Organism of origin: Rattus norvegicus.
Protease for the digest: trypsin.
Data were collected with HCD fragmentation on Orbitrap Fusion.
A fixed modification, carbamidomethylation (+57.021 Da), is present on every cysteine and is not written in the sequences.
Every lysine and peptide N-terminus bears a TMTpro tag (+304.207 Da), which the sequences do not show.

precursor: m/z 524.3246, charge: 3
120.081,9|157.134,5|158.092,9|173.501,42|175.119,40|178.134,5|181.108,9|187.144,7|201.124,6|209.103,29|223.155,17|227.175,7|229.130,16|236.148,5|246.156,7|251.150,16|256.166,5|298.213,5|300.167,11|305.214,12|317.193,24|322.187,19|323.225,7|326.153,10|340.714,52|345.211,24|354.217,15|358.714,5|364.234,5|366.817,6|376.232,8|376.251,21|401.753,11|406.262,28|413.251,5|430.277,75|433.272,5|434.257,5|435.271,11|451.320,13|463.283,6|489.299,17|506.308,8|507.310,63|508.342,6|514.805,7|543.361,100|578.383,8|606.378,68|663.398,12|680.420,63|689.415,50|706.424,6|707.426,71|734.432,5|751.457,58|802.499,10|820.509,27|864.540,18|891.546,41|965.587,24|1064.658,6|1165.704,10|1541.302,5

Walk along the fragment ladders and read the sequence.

The precursor sits at m/z 524.3246 with charge 3+, so the neutral mass is 1569.952 Da.

Starting from water plus a proton (19.018), the y series reads from the C-terminus:
y1 175.119: +156.101 = R
y2 246.156: +71.037 = A
y3 317.193: +71.037 = A
y4 430.277: +113.084 = L/I
y5 543.361: +113.084 = L/I
y6 680.420: +137.059 = H
y7 751.457: +71.037 = A
y8 864.540: +113.083 = L/I
y9 965.587: +101.047 = T
y10 1064.658: +99.071 = V
y11 1165.704: +101.046 = T
What remains between the final y ion and the whole peptide (MH+)? 405.26 = T with the terminal +304.21

Reading from the N-terminal end, the b series starts at a proton (1.007):
b1 406.262: +405.255 = T with the terminal +304.21
b2 507.310: +101.048 = T
b3 606.378: +99.068 = V
b4 707.426: +101.048 = T
b5 820.509: +113.083 = L/I
b6 891.546: +71.037 = A

Answer: the peptide is TTVTLAHLLAAR, with calculated mass 1569.953 Da. The mass differences alone cannot distinguish L from I.

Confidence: 99%
Assigned peaks:
y1-NH3: 158.092
y1: 175.119
int(AH-CO): 181.108
int(TV): 201.124
int(AH): 209.103
int(HL-CO): 223.155
int(LL): 227.175
y2-NH3: 229.130
y2: 246.156
int(HL): 251.150
int(LAA): 256.166
int(LLA): 298.213
y3-NH3: 300.167
tag ion: 305.214
y3: 317.193
int(LAH): 322.187
y6^2+: 340.714
int(HLL): 364.234
y7^2+: 376.232
b1: 406.262
y4-NH3: 413.251
y4: 430.277
int(LAHL): 435.271
b2-H2O: 489.299
b2: 507.310
b7^2+: 514.805
y5: 543.361
a3: 578.383
b3: 606.378
y6: 680.420
b4-H2O: 689.415
b4: 707.426
y7-NH3: 734.432
y7: 751.457
b5-H2O: 802.499
b5: 820.509
y8: 864.540
b6: 891.546
y9: 965.587
y10: 1064.658
y11: 1165.704